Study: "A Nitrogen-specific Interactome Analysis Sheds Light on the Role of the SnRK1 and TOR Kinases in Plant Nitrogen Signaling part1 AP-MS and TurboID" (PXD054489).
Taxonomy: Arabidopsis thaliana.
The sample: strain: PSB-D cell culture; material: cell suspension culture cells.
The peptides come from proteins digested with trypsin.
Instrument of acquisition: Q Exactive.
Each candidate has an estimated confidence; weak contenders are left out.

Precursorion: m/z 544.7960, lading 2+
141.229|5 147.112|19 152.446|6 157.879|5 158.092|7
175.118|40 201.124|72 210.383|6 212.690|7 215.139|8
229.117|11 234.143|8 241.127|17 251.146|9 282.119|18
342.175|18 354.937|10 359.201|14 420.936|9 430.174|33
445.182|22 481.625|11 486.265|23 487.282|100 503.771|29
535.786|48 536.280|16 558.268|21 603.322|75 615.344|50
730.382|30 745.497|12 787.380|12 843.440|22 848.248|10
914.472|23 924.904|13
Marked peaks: 175.118 y1, 359.201 y3, 603.322 y5, 487.282 y8^2, 229.117 b2, 486.265 b4, 730.382 b6, 914.472 b8, 158.092 y1-17, 342.175 y3-17, 843.440 y7-17, 201.124 a2, 535.786 parent-18^2, 536.280 parent-17^2, 215.139 internal IT
Top candidate: DITRPFPSR
Probability: 0.95
PTMs: none
Chemical formula: C48H77N15O14
Calculated monoisotopic mass: 1087.5774 Da
Mass error: +0.0 ppm
Matched intensity: 60%
Cleavages seen: 5 of 8
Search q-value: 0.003
Neutral mass: 1087.577 Da
Residues whose order the peaks leave open: T3-R4, P5-F6, P7-S8
Probable second peptide in the scan: SGHYIVEVKPQGVSK, 3+, precursor 543.30. Ions: 147.112 y1, 234.143 y2, 282.119 b3, 445.182 b4, 558.268 b5, 615.344 y6